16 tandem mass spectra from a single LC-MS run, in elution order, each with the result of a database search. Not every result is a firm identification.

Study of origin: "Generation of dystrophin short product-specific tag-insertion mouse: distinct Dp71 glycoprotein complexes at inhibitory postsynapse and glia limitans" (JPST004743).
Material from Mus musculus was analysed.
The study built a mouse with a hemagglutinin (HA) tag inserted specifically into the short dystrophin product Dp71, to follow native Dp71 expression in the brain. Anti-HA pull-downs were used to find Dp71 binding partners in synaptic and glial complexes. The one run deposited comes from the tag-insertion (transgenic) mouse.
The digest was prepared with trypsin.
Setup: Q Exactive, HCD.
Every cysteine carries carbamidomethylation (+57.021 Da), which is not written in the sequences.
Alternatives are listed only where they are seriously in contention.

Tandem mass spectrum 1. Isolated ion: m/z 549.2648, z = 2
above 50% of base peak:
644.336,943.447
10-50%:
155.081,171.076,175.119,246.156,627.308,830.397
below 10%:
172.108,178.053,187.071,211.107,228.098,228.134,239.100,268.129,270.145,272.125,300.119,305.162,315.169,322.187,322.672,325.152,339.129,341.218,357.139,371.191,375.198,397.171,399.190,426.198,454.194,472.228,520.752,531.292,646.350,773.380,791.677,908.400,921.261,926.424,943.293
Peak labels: none
Best candidate: unknown

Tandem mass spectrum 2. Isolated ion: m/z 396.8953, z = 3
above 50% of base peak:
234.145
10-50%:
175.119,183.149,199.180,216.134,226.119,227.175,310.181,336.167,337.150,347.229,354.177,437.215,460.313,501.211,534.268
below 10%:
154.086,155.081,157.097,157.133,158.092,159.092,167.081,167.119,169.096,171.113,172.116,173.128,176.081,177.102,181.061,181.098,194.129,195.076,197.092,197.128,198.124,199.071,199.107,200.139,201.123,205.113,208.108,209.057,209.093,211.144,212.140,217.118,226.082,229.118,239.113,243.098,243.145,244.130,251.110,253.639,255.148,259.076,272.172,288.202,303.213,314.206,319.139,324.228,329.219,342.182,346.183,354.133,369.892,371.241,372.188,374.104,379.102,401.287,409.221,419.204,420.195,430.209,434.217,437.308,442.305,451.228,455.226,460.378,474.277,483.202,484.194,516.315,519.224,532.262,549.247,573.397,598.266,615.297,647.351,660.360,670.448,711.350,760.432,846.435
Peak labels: 234.145 [y2 +SK]; 347.229 [y3 +I]; 460.313 [y4 +L]; 573.397 [y5 +I]; 670.448 [y6 +P]; 372.188 [b3 +ENK]; 519.224 [b4 +M(+15.99)]; 216.134 [y2-H2O]; 217.118 [y2-NH3]; 329.219 [y3-H2O]; 442.305 [y4-H2O]; 226.082 [b2-H2O]; 354.177 [b3-H2O]; 455.226 [b4-CH4SO]; 501.211 [b4-H2O]; 251.110 [b4-H2O 2+]; 598.266 [b5-H2O]; 711.350 [b6-H2O]; 173.128 [internal-IS-CO]; 183.149 [internal-PI-CO]; 199.180 [internal-IL-CO]; 201.123 [internal-IS]; 211.144 [internal-PI]; 227.175 [internal-IL]; 243.145 [internal-NK]; 314.206 [internal-LIS]; 324.228 [internal-PIL]
Best candidate: ENKM(+15.99)PILISK, 99%

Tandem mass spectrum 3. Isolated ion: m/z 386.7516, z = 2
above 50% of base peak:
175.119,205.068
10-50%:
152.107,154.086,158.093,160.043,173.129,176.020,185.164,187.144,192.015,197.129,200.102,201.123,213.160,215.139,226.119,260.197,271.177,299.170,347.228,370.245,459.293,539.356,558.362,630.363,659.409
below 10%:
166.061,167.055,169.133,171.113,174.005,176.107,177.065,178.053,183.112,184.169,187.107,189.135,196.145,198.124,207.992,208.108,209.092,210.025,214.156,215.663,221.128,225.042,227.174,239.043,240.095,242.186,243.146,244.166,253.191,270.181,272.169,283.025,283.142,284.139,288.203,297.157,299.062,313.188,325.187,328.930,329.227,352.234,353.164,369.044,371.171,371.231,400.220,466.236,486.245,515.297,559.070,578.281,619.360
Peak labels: none
Best candidate: no peptide assigned

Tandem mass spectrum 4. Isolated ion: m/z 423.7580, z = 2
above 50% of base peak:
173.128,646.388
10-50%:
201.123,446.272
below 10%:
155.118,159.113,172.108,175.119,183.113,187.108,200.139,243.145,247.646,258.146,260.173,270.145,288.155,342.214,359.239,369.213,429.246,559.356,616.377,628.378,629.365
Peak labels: 175.119 [y1 +R]; 359.239 [y3 +LA]; 446.272 [y4 +S]; 559.356 [y5 +L]; 646.388 [y6 +S]; 201.123 [b2 +SL]; 288.155 [b3 +S]; 342.214 [y3-NH3]; 429.246 [y4-NH3]; 628.378 [y6-H2O]; 629.365 [y6-NH3]; 183.113 [b2-H2O]; 270.145 [b3-H2O]; 173.128 [a2]
Best candidate: SLSLSLAR, 85%

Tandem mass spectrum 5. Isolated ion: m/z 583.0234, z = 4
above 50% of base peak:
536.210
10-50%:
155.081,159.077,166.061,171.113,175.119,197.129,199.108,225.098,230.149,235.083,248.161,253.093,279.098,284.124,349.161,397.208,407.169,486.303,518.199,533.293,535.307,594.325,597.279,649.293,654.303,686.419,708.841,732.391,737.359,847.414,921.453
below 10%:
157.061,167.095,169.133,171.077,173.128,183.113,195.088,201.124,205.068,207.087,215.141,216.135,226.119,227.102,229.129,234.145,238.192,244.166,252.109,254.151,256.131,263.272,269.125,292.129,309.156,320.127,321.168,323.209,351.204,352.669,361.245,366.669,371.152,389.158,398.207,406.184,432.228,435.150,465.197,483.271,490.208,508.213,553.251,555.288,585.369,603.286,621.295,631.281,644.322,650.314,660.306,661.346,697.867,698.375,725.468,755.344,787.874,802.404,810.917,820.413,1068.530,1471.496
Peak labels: none
Best candidate: unassigned

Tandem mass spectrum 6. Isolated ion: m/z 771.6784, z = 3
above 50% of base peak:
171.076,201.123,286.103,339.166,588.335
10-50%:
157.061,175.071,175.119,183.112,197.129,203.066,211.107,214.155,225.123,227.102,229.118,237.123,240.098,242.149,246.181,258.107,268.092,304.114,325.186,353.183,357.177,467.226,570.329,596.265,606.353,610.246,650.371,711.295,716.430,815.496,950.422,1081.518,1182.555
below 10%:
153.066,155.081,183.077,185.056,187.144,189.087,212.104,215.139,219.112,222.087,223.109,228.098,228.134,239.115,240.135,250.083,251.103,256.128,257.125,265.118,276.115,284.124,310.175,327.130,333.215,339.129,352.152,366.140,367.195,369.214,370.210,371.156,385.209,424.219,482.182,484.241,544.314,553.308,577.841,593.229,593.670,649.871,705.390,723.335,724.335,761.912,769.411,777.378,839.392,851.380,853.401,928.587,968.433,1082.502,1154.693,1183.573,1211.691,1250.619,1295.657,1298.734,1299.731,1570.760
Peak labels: none
Best candidate: none found

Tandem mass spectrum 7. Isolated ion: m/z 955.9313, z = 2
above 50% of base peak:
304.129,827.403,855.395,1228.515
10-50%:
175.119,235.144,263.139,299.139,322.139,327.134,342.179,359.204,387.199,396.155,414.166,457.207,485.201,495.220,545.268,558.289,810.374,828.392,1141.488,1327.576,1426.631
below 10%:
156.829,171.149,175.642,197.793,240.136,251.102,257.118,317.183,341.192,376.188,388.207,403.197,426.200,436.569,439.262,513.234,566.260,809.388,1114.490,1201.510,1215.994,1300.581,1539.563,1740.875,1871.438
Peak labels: none
Best candidate: not identified

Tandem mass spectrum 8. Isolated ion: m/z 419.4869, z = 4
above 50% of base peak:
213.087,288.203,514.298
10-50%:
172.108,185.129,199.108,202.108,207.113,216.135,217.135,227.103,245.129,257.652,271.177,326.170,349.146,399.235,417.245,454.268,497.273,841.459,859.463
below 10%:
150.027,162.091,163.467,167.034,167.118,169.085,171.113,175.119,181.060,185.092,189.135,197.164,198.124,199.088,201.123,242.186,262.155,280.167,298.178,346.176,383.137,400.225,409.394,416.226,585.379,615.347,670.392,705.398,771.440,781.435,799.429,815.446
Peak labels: none
Best candidate: not identified

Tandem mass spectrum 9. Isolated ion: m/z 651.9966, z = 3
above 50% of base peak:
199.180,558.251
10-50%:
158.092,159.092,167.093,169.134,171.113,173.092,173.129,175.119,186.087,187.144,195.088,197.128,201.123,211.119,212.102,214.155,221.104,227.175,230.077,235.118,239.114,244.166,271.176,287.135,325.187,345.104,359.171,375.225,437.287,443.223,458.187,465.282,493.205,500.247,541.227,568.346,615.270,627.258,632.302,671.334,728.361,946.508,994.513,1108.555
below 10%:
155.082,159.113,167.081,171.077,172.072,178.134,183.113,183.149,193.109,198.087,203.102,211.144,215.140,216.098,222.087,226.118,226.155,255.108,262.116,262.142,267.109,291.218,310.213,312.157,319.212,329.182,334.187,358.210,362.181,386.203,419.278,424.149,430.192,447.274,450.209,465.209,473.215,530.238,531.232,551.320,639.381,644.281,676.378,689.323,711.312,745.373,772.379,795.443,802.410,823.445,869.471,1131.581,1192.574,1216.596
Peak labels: none
Best candidate: unassigned

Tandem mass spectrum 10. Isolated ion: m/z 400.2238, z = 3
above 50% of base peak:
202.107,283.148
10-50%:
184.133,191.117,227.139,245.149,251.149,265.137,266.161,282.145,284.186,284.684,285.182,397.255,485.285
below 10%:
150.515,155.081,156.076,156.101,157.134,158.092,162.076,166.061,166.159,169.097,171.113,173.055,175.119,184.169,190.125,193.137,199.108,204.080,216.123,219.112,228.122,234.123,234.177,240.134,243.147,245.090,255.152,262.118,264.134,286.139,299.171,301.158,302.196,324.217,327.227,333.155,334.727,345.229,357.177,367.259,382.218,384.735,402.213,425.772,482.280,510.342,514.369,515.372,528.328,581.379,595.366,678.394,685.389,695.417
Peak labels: 397.255 [y3 +IHK]; 510.342 [y4 +L]; 581.379 [y5 +A]; 695.417 [y6 +N]; 173.055 [b2 +DG]; 286.139 [b3 +L]; 357.177 [b4 +A]; 266.161 [y2-H2O]; 678.394 [y6-NH3]
Best candidate: DGLAFNALIHK, 90%

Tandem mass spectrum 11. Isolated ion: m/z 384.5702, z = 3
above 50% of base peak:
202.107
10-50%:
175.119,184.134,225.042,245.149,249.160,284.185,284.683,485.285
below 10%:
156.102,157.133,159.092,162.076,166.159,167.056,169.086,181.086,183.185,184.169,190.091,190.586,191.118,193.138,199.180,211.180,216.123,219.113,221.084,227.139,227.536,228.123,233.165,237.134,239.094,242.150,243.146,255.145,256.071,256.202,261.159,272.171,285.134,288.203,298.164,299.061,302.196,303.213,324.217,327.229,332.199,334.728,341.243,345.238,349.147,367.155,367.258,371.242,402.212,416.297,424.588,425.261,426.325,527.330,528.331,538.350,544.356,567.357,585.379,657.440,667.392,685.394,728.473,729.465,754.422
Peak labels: 175.119 [y1 +R]; 303.213 [y2 +K]; 416.297 [y3 +L]; 544.356 [y4 +Q]; 657.440 [y5 +L]; 728.473 [y6 +A]; 527.330 [y4-NH3]; 249.160 [a2]
Best candidate: YLFALQLKR, 90%

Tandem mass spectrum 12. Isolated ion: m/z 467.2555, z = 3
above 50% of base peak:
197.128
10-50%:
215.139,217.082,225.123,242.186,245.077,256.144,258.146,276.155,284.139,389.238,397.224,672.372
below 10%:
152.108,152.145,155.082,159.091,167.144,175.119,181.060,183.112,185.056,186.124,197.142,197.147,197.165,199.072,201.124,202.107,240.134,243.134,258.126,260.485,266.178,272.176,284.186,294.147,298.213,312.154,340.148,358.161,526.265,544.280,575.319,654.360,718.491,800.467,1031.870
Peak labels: 276.155 [y2 +EK]; 389.238 [y3 +I]; 575.319 [y4 +W]; 672.372 [y5 +P]; 800.467 [y6 +K]; 243.134 [b2 +EL]; 358.161 [b3 +D]; 258.146 [y2-H2O]; 654.360 [y5-H2O]; 225.123 [b2-H2O]; 340.148 [b3-H2O]; 215.139 [a2]; 397.224 [internal-PWI]; 526.265 [internal-PWIE]; 159.091 [imm W]
Best candidate: ELDELKPWIEK, 99%

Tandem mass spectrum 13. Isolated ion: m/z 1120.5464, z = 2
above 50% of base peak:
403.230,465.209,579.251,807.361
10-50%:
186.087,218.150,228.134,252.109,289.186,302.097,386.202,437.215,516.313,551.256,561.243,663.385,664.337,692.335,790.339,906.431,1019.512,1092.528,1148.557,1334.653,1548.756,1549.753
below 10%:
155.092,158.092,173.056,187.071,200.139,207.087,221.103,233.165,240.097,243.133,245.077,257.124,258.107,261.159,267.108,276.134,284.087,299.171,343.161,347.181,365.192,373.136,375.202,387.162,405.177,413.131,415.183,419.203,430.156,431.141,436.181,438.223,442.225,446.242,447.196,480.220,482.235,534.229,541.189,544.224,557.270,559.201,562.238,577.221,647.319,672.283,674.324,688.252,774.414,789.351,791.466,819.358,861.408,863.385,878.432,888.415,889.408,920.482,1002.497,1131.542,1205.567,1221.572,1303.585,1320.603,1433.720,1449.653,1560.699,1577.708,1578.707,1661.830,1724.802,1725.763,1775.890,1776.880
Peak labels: none
Best candidate: unknown

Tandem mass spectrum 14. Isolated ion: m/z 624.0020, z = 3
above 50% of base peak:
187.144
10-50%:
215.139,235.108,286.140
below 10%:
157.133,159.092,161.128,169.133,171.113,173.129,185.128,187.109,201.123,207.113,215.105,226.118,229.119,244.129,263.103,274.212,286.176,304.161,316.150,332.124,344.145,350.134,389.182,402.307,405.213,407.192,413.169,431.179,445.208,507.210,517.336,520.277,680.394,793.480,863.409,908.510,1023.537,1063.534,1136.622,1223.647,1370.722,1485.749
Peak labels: none
Best candidate: no confident match

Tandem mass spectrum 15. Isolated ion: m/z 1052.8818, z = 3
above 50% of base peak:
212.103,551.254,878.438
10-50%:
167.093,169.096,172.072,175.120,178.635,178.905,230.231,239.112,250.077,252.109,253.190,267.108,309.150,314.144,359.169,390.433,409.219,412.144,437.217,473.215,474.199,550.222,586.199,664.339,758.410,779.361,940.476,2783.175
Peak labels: none
Best candidate: unassigned

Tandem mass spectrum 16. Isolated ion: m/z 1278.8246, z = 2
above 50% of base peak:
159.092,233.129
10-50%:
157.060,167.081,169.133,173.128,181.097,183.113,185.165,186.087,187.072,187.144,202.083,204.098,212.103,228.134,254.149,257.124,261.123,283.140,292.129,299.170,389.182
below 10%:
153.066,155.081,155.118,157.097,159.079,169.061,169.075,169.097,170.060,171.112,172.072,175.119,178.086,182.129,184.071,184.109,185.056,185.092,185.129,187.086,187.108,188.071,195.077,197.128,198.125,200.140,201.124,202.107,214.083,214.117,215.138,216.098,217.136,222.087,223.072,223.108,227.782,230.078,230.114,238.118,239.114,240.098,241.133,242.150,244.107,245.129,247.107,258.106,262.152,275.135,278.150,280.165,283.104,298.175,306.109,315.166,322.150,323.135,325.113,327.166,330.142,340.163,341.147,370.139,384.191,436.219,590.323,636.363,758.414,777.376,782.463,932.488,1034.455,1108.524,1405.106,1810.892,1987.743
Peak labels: none
Best candidate: not identified